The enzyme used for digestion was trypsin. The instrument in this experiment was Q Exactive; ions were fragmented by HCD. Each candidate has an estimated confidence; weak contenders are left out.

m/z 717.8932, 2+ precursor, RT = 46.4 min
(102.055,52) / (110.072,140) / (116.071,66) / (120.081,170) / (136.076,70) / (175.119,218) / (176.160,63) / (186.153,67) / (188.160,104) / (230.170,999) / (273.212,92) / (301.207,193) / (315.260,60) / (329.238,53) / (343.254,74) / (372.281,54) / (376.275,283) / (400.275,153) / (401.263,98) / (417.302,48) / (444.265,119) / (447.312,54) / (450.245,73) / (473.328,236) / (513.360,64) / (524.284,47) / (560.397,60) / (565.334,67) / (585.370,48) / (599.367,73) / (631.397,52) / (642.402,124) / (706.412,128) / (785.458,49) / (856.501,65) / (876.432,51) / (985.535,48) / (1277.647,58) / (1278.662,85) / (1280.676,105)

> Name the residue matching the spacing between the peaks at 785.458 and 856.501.
It works out to 71.043, which fits alanine (A) (residue mass 71.037).

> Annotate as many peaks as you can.
102.055 E immonium, 120.081 F immonium, 175.119 y1, 230.170 cleaved tag, 273.212 a1, 301.207 b1, 372.281 a2, 400.275 b2, 450.245 y3, 513.360 b3, 642.402 b4, 785.458 b5, 856.501 b6, 985.535 b7

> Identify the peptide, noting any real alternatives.
1. [TMT6plex]-AVLEE[Methyl]AEFQR	0.85
2. something unlisted	0.15

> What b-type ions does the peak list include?
b1, b2, b3, b4, b5, b6 and b7.

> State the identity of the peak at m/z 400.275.
The m/z 400.275 peak is b2, meaning the first 2 residues (AV), charge 1+.